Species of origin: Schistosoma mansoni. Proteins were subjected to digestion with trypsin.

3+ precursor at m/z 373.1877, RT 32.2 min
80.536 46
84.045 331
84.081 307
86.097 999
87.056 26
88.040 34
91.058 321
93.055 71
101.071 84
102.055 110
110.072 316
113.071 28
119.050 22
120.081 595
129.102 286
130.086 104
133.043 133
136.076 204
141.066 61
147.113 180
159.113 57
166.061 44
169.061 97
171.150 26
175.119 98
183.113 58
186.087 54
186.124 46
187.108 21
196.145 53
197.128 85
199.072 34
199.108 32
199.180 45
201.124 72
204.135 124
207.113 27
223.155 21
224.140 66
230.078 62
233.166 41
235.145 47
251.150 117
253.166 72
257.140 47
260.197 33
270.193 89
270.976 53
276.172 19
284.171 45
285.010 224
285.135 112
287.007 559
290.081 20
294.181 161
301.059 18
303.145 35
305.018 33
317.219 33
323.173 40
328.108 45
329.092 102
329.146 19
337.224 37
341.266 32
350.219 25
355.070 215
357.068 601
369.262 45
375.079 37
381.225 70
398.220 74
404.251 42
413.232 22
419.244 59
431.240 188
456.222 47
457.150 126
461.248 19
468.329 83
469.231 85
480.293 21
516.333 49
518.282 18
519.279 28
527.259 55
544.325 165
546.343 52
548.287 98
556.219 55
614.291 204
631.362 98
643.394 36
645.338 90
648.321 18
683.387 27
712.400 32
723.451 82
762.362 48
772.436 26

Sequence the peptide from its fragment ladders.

At charge 3+, a precursor m/z of 373.1877 gives a neutral mass of 1116.541 Da.

y ladder as read from the C-terminus, with water plus a proton (19.018) as the base:
y1 147.113: +128.095 = K
y2 294.181: +147.068 = F
y3 431.240: +137.059 = H
y4 544.325: +113.085 = L/I
y5 643.394: +99.069 = V
y6 772.436: +129.042 = E
Beyond the last y ion, up to the whole peptide (MH+): 345.11 = a gap (residues unknown)

Result: [345.11 Da]EVLHFK, incomplete where a mass is shown. I and L are not distinguished.

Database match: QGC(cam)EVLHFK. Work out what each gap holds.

345.11: QGC(cam), 345.111 by calculation
Whole peptide: calculated 1116.539 Da, measured 1116.541.

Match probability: 0.99
Fragment assignments: 86.10 is imm(L/I), 120.08 is imm(F), 84.05 is imm(E-H2O), 110.07 is imm(H), 84.08 is imm(K-NH3), 129.10 is y1-H2O, 431.24 is y3, 147.11 is y1, 544.33 is y4, 294.18 is y2, 133.04 is imm(C(cam)), 457.15 is b4-H2O, 102.06 is imm(E), 130.09 is y1-NH3, 329.09 is b3-NH3, 169.06 is b2-NH3, 101.07 is a1, 398.22 is int. LHF, 556.22 is b5-H2O, 186.09 is b2, 328.11 is b3-H2O, 643.39 is y5, 772.44 is y6, 350.22 is int. VLH, 413.23 is y3-H2O, 276.17 is y2-H2O